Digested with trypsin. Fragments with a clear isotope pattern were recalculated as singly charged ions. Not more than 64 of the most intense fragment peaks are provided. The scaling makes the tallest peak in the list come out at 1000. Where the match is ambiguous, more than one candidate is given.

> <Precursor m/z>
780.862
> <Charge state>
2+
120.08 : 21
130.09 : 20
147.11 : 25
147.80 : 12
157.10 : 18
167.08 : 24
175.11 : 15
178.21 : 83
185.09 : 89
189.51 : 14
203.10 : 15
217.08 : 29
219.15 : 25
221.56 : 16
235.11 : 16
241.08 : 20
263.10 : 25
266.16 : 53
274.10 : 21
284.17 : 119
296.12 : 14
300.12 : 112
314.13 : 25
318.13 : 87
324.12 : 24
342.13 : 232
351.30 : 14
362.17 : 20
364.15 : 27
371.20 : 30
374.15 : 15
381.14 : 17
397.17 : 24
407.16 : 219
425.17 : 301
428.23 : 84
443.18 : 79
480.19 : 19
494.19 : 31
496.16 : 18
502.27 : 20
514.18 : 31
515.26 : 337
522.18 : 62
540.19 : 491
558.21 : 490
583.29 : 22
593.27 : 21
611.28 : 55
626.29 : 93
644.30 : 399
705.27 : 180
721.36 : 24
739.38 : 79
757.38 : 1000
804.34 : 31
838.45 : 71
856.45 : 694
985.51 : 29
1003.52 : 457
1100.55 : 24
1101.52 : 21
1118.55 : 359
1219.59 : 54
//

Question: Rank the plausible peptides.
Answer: [Gln->pyro-Glu]-QETTDFVLESGSHK
Match confidence: 0.99

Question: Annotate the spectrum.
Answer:
120.08,imm. F
130.09,y1-NH3
147.11,y1
175.11,int TT-CO
185.09,int TT-H2O
203.10,int TT
217.08,int TD
235.11,int DF-CO
241.08,b2
263.10,int DF
266.16,y2-H2O
274.10,int ESG
284.17,y2
300.12,int TTD-H2O
314.13,a3
318.13,int TTD
324.12,b3-H2O
342.13,b3
362.17,int DFV
364.15,int TDF
371.20,y3
425.17,b4-H2O
428.23,y4
443.18,b4
515.26,y5
540.19,b5-H2O
558.21,b5
626.29,y6-H2O
644.30,y6
705.27,b6
739.38,y7-H2O
757.38,y7
804.34,b7
838.45,y8-H2O
856.45,y8
985.51,y9-H2O
1003.52,y9
1100.55,y10-H2O
1101.52,y10-NH3
1118.55,y10
1219.59,y11

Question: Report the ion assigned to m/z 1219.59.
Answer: The ion observed at m/z 1219.59 is y11. It represents the last 11 residues (TDFVLESGSHK), charge 1+.

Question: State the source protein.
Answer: TD and POZ domain-containing protein 5-like (LOC113494595, A0A7E5VKI1, Trichoplusia ni), residues 189 to 202.

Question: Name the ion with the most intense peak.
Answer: The identity of the m/z 757.38 peak is y7: the last 7 residues (LESGSHK), charge 1+.